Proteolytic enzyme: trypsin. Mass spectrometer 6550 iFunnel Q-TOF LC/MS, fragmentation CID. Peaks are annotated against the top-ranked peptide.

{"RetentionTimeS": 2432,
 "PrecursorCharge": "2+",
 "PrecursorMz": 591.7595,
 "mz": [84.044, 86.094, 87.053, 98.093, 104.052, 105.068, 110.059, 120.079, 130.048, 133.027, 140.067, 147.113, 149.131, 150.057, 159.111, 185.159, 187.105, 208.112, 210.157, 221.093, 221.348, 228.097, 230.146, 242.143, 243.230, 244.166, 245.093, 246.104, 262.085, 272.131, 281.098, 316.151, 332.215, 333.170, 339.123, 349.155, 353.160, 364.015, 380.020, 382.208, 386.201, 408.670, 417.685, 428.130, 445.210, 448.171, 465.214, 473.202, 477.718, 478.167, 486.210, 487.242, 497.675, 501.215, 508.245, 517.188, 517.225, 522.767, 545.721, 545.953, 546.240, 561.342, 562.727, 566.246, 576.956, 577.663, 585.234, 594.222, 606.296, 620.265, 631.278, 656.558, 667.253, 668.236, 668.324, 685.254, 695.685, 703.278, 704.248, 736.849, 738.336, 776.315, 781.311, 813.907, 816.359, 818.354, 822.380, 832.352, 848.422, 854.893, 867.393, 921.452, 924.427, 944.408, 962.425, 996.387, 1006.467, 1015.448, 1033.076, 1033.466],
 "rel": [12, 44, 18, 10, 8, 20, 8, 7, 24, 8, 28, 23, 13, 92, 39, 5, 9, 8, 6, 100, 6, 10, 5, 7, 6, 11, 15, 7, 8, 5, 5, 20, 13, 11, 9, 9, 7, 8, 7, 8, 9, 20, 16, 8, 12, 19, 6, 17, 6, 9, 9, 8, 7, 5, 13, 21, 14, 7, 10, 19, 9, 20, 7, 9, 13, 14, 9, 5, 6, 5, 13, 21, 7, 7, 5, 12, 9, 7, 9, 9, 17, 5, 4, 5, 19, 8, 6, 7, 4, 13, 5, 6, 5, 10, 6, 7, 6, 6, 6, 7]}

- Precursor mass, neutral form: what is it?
  1181.504 Da, calculated as (m/z − 1.00728) × 2.

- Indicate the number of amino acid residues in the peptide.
  Residues: 11.

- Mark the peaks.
  84.044 immonium E-H2O, 86.094 immonium L/I, 104.052 immonium M, 150.057 y1, 159.111 a2, 187.105 b2, 221.093 y2, 316.151 b3, 349.155 y3, 386.201 int. GSIQ, 445.210 y4-NH3, 606.296 y6, 703.278 b7-H2O, 816.359 b8-H2O, 944.408 b9-H2O, 962.425 b9, 1015.448 b10-H2O, 1033.466 b10

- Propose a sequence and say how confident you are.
  1. SVEC(+57.02)TGSIQAM	0.99

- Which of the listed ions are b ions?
  b2, b3, b9 and b10.